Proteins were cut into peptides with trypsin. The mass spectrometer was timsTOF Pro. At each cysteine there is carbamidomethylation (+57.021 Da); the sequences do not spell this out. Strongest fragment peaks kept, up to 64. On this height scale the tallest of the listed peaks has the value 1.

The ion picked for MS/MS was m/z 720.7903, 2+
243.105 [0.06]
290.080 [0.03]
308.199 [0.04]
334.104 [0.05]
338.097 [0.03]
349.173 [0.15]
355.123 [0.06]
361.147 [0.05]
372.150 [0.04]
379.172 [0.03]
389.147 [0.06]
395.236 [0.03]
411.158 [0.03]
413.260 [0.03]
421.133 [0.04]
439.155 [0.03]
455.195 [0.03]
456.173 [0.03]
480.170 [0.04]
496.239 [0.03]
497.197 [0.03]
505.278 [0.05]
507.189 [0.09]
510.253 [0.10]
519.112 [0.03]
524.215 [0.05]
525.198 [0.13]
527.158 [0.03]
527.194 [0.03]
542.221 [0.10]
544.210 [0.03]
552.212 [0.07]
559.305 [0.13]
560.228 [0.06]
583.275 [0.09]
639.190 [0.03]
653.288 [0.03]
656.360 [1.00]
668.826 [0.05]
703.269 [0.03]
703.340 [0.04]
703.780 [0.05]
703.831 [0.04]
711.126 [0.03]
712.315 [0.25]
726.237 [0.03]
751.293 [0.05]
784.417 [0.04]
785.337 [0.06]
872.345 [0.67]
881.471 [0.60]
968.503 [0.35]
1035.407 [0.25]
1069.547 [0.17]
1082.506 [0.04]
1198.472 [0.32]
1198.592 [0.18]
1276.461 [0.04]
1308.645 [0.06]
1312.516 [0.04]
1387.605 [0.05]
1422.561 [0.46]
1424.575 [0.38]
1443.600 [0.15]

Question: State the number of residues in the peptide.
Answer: Number of residues: 11.

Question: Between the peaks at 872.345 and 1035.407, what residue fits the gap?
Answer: The difference is 163.062, which corresponds to tyrosine (Y), residue mass 163.063.

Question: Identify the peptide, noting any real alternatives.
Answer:
* QNYYCESGYEK	0.99

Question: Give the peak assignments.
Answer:
389.147,b_3-NH3
496.239,y_4
552.212,b_4-NH3
583.275,y_5
712.315,y_6
872.345,y_7
1035.407,y_8
1198.472,y_9
1276.461,b_10-H2O
1312.516,y_10

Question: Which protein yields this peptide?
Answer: E-selectin-like (LOC109079627, A0A9Q9VPI6, Cyprinus carpio), residues 111 to 121 (not unique: other genes encoding it, 3).

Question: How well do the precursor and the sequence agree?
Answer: m/z calculated: 720.7904. Resulting error: -0.2 ppm.

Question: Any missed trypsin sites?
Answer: The peptide contains none.